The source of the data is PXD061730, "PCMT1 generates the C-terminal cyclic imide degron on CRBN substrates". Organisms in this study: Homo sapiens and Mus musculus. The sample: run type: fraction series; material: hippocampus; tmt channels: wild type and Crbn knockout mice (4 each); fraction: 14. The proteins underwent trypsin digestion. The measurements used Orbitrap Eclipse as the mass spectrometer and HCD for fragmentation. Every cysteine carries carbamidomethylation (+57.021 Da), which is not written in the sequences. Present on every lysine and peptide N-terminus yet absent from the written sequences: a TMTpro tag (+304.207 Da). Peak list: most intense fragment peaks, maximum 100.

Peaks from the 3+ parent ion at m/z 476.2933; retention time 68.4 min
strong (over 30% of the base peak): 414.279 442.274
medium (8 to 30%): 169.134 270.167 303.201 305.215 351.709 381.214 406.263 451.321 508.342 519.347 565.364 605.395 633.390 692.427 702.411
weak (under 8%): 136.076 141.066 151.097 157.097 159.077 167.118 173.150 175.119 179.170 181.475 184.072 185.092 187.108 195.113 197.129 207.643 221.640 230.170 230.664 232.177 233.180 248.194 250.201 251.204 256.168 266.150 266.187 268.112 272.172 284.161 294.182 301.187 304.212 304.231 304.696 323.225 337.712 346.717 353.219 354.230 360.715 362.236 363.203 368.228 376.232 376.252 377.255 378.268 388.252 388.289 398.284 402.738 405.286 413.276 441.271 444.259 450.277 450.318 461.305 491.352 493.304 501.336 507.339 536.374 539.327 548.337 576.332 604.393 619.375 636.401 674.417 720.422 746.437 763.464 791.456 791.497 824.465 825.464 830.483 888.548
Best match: HPPVSPGK, 0.99
Modifications: only the fixed ones
Molecular formula: C53[13C]14H109N13[15N]4O16
Theoretical neutral mass: 1425.8589 Da
Precursor mass error: -0.6 ppm
Share of listed intensity explained: 61%
Bond coverage: 7 of 7
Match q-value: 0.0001
Protein match: Ankyrin-2 (Ank2, Q8C8R3)
Location: 1885-1892
Organism: Mus musculus
Order not fixed by the main ion series: none
Peak identities:
  157.097 SP-CO internal
  167.118 PP-CO internal
  169.134 PV-CO internal
  185.092 SP internal
  187.108 VS internal
  195.113 PP internal
  197.129 PV internal
  221.640 b1 2+
  266.150 PVS-H2O internal
  270.167 b2 2+
  284.161 PVS internal
  294.182 PPV internal
  303.201 y3 2+
  305.215 tag ion
  337.712 y4-H2O 2+
  346.717 y4 2+
  368.228 b4 2+
  381.214 PPVS internal
  402.738 b5-H2O 2+
  414.279 a1
  442.274 b1
  451.321 y1
  493.304 y7 2+
  508.342 y2
  539.327 b2
  605.395 y3
  674.417 y4-H2O
  692.427 y4
  791.497 y5
  888.548 y6